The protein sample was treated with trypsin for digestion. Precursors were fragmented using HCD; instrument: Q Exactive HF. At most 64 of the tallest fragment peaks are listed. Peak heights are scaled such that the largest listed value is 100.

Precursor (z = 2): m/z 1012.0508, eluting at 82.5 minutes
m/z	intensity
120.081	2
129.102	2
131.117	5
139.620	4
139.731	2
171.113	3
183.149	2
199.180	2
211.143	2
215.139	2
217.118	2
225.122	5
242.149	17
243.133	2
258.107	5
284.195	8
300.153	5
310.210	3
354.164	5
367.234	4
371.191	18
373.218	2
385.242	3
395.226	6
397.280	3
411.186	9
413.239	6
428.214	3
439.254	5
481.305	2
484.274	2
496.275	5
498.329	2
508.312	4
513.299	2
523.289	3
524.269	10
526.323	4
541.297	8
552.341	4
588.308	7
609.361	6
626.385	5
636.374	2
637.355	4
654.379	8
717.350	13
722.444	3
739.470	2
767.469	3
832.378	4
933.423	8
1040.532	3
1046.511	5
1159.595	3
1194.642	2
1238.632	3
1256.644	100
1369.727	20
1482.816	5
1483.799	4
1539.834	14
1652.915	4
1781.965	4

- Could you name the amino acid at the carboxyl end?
  Residue: threonine (T).

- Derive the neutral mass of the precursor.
  First m/z − 1.00728, then × 2: 2022.087 Da.

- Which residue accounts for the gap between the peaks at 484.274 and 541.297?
  The separation is 57.023, consistent with glycine (G) at residue mass 57.021.

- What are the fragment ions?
  217.118 [y2 +PT] | 373.218 [y3 +R] | 588.308 [y6 +GSA] | 717.350 [y7 +E] | 832.378 [y8 +D] | 933.423 [y9 +T] | 1046.511 [y10 +L] | 1159.595 [y11 +L] | 1256.644 [y12 +P] | 1369.727 [y13 +L] | 1482.816 [y14 +L] | 1539.834 [y15 +G] | 1652.915 [y16 +L] | 1781.965 [y17 +E] | 242.149 [b2 +LQ] | 371.191 [b3 +E] | 484.274 [b4 +L] | 541.297 [b5 +G] | 654.379 [b6 +L] | 767.469 [b7 +L] | 1238.632 [y12-H2O] | 225.122 [b2-NH3] | 354.164 [b3-NH3] | 523.289 [b5-H2O] | 524.269 [b5-NH3] | 636.374 [b6-H2O] | 637.355 [b6-NH3] | 513.299 [a5] | 626.385 [a6] | 739.470 [a7] | 171.113 [int LG] | 183.149 [int LP-CO] | 211.143 [int LP] | 215.139 [int LT] | 243.133 [int EL] | 258.107 [int QE] | 284.195 [int LGL] | 300.153 [int ELG] | 397.280 [int LGLL] | 413.239 [int ELGL] | 428.214 [int QELG]

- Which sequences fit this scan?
  1. LQELGLLPLLTDEGSARPT - very strong, 99%

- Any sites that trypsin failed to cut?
  No site was missed.